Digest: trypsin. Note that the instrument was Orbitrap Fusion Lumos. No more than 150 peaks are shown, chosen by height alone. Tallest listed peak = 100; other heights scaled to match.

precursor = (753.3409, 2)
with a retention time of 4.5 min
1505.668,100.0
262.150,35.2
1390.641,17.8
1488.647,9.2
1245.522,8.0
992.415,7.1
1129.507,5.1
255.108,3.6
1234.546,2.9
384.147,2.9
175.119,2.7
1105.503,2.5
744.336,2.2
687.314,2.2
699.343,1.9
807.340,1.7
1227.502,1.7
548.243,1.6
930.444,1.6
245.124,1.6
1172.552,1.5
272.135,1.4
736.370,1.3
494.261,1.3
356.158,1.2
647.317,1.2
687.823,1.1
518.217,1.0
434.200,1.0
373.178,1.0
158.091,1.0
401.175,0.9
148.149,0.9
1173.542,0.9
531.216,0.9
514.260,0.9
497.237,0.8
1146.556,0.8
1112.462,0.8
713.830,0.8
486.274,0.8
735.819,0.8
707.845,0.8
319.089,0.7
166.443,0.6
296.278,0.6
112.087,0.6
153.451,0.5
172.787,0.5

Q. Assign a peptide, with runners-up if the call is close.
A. DRELGQC[+57.0215]VNGDSR 0.99

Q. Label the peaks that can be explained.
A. imm(R-NH3) at 112.087; y(1)-NH3 at 158.091; y(1) at 175.119; y(2)-NH3 at 245.124; b(2)-NH3 at 255.108; y(2) at 262.150; b(2) at 272.135; a(3) at 373.178; b(3)-NH3 at 384.147; b(3) at 401.175; y(4) at 434.200; b(4)-NH3 at 497.237; b(4) at 514.260; y(5)-NH3 at 531.216; y(5) at 548.243; y(6) at 647.317; y(12)-NH3++ at 687.314; b(6) at 699.343; precursor-H2O++ at 744.336; y(7) at 807.340; y(9) at 992.415; y(10) at 1105.503; b(10) at 1129.507; b(11)-NH3 at 1227.502; y(11) at 1234.546; y(12) at 1390.641; precursor at 1505.668

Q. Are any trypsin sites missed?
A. 1: after R2.